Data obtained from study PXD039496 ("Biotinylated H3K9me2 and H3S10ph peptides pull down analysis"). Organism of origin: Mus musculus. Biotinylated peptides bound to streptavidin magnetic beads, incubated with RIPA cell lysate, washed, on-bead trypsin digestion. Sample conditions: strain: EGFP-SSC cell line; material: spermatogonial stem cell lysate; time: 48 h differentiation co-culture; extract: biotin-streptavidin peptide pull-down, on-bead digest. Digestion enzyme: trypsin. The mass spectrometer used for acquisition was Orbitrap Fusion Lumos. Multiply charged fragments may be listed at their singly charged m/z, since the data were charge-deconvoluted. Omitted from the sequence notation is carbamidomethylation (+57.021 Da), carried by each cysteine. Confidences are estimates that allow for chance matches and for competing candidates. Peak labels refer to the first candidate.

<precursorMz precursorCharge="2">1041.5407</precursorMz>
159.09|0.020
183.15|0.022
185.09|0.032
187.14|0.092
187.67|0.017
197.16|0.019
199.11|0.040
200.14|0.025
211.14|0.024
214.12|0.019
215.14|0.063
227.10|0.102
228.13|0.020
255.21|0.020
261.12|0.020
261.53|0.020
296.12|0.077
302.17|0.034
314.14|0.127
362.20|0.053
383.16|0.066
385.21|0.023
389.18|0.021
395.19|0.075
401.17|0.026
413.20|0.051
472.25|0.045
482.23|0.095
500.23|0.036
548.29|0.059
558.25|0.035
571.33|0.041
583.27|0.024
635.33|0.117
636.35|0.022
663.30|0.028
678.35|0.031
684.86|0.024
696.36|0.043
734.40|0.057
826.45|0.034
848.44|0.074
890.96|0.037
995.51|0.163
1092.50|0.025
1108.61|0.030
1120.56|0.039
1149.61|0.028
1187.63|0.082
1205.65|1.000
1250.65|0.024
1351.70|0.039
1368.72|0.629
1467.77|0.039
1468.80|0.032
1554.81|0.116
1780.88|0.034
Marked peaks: internal-PI-CO = 183.15 | internal-SP = 185.09 | a2 = 187.14 | internal-PE-CO = 199.11 | internal-PI = 211.14 | internal-NV = 214.12 | b2 = 215.14 | internal-PE = 227.10 | internal-YP = 261.12 | internal-SPE-H2O = 296.12 | b3 = 302.17 | internal-SPE = 314.14 | y3 = 362.20 | internal-SPES = 401.17 | internal-PESV = 413.20 | y6 = 635.33 | y12++ = 684.86 | b7-H2O = 696.36 | y7 = 734.40 | y8 = 848.44 | y16++ = 890.96 | y9 = 995.51 | y10 = 1108.61 | y11-H2O = 1187.63 | y11 = 1205.65 | y12-NH3 = 1351.70 | y12 = 1368.72 | y13 = 1467.77 | y14 = 1554.81 | y16 = 1780.88
Top hit: TISPESVYPIFNVSSVNTK
Match confidence: 99%
Error: -0.6 ppm; Matched intensity: 78%; Bond coverage: 12 of 18; Protein match: N-acetyltransferase ESCO2 (Esco2, Q8CIB9); Protein's organism: Mus musculus; Observed mass: 2081.067 Da; Order not fixed by the main ion series: T1-I2, P4-E5, S14-V16, N17-K19